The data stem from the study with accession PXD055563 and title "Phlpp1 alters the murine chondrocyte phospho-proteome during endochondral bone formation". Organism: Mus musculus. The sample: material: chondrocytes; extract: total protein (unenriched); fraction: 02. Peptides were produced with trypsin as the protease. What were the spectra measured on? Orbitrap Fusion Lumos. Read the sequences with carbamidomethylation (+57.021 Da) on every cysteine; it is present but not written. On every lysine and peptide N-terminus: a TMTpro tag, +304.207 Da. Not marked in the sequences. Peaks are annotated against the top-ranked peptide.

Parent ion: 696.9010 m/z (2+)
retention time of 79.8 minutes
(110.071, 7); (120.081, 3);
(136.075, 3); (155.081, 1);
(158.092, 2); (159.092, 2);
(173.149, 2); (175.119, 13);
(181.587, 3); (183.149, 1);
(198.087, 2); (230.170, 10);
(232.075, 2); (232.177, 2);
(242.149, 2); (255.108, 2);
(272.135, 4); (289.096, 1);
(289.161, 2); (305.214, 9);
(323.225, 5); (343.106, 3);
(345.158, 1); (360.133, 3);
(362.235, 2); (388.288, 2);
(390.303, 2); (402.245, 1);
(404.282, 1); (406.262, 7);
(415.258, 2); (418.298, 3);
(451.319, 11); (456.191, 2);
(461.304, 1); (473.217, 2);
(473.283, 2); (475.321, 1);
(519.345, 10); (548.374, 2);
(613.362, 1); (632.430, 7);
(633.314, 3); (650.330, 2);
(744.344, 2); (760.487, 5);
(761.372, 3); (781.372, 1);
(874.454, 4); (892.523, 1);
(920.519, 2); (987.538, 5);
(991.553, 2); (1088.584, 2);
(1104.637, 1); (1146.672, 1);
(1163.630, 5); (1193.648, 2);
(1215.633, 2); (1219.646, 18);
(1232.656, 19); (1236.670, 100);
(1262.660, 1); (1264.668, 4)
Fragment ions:
m/z 158.092: y1-NH3
m/z 175.119: y1
m/z 272.135: y2-NH3
m/z 289.161: y2
m/z 305.214: whole tag
m/z 345.158: CAL internal
m/z 360.133: QCA internal
m/z 402.245: y3
m/z 406.262: b1
m/z 473.217: LQCA internal
m/z 473.283: y4
m/z 519.345: b2
m/z 632.430: b3
m/z 633.314: y5
m/z 744.344: y6-NH3
m/z 760.487: b4
m/z 761.372: y6
m/z 874.454: y7
m/z 892.523: a5
m/z 920.519: b5
m/z 987.538: y8
m/z 991.553: b6
m/z 1104.637: b7
Suggested sequence: TILQCALNR [99%]
Formula: C53[13C]7H106N16[15N]2O17S
Theoretical neutral mass: 1391.7880 Da
Precursor mass error: -0.4 ppm
Share of listed intensity explained: 27%
Bonds covered: 8 of 8
Protein: Annexin A7 (Anxa7, Q07076)
Species: Mus musculus